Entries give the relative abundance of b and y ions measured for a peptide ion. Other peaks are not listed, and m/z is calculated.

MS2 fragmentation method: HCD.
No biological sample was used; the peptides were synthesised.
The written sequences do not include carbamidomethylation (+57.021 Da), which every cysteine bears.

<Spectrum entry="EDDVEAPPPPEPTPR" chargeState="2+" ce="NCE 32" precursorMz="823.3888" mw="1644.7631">
<mz>272.172 360.104 397.214 445.740 459.172 470.272 494.267 588.215 659.252 696.367 793.420 890.473 987.526 1058.563 1187.605</mz>
<i>1 12 13 14 6 7 42 4 4 4 14 20 100 15 9</i>
<assignment>"y2" "b3" "y7 2+" "y8 2+" "b4" "y4" "y9 2+" "b5" "b6" "y6" "y7" "y8" "y9" "y10" "y11"</assignment>
</Spectrum>

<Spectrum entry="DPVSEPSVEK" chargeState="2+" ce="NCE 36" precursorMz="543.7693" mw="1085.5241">
<mz>147.113 213.087 276.155 312.155 375.224 399.187 462.256 486.256 559.309 688.351 775.383 874.452 940.426</mz>
<i>15 47 18 20 11 5 7 7 100 9 83 29 10</i>
<assignment>"y1" "b2" "y2" "b3" "y3" "b4" "y4" "y9 2+" "y5" "y6" "y7" "y8" "b9"</assignment>
</Spectrum>

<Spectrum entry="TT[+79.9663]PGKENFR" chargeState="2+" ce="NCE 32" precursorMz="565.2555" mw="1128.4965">
<mz>175.119 283.069 322.187 347.188 375.698 424.225 436.230 565.273 693.368 750.389 847.442</mz>
<i>3 8 1 3 4 100 5 28 6 21 38</i>
<assignment>"y1" "b2" "y2" "y5 2+" "y6 2+" "y7 2+" "y3" "y4" "y5" "y6" "y7"</assignment>
</Spectrum>